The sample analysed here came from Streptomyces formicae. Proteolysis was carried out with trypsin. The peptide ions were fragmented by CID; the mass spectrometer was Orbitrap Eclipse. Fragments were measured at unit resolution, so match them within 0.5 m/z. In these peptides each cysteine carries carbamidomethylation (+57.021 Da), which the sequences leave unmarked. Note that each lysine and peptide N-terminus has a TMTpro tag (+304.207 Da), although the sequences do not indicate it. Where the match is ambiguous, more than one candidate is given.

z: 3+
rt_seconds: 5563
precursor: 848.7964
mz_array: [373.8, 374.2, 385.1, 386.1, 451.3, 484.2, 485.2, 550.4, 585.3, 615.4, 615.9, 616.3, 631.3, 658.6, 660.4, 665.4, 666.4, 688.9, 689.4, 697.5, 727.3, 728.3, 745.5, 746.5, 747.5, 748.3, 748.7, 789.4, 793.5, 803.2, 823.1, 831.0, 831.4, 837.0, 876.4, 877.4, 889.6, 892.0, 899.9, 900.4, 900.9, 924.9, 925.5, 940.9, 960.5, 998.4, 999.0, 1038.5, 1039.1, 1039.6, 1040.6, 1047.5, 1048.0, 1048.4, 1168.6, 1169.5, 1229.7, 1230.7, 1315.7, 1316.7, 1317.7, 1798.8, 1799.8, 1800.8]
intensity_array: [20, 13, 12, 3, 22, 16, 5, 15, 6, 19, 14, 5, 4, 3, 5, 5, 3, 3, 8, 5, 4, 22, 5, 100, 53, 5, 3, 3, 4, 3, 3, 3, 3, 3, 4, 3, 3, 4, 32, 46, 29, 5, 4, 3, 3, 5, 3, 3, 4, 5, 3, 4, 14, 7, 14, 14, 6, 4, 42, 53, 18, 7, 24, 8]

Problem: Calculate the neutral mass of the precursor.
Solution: M = (m/z − 1.00728) × 3 = 2543.367 Da.

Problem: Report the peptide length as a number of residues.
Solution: Its length is 17 residues.

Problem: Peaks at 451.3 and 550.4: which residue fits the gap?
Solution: For a gap of 99.1, the match is valine (V), with residue mass 99.1.

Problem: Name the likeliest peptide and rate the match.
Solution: ELLSEYEFPGDDVPVVK, probability 99%

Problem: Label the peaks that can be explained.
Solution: 451.3 y1 | 550.4 y2 | 746.5 y4 | 373.8 y4^2 | 960.5 y6 | 1229.7 y9 | 615.4 y9^2 | 689.4 y10^2 | 660.4 b3 | 876.4 b5 | 1039.6 b6 | 1168.6 b7 | 1315.7 b8 | 658.6 b8^2 | 1798.8 b13 | 900.4 b13^2 | 1048.0 b16^2 | 1038.5 b16-H2O^2 | 1040.6 b6 iso1 | 1230.7 y9 iso1

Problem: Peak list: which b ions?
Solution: b3, b5, b6, b7, b8, b13 and b16.